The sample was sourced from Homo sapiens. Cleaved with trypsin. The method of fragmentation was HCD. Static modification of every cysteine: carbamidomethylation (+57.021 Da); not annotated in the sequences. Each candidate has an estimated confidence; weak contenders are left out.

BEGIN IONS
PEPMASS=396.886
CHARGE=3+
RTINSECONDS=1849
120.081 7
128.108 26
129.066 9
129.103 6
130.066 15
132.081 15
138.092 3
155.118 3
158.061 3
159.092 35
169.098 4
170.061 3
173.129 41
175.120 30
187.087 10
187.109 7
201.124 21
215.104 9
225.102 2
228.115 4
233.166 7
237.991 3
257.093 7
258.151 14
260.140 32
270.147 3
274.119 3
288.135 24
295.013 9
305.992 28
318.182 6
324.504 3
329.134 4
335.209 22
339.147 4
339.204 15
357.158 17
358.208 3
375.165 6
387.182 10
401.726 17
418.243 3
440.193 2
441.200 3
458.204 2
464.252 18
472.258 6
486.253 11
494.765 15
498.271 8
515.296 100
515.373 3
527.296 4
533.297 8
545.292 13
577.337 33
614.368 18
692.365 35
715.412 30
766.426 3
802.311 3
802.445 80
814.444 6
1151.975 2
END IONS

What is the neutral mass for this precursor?
Take the m/z, subtract 1.00728, multiply what remains by 3, and you get 1187.636 Da.

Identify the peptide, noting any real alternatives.
VTWSTVPKDR, probability 99%

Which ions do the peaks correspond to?
175.120 = y1 | 418.243 = y3 | 515.296 = y4 | 258.151 = y4²⁺ | 614.368 = y5 | 715.412 = y6 | 358.208 = y6²⁺ | 802.445 = y7 | 401.726 = y7²⁺ | 494.765 = y8²⁺ | 545.292 = y9²⁺ | 201.124 = b2 | 498.271 = y4-NH3 | 486.253 = y8-NH3²⁺ | 173.129 = a2 | 260.140 = internal-TW-CO | 274.119 = internal-WS | 288.135 = internal-TW | 357.158 = internal-TWS-H2O | 375.165 = internal-TWS | 159.092 = immonium W

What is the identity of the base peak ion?
The signal at m/z 515.296 corresponds to y4, namely the last 4 residues (PKDR), charge 1+.

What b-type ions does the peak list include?
b2.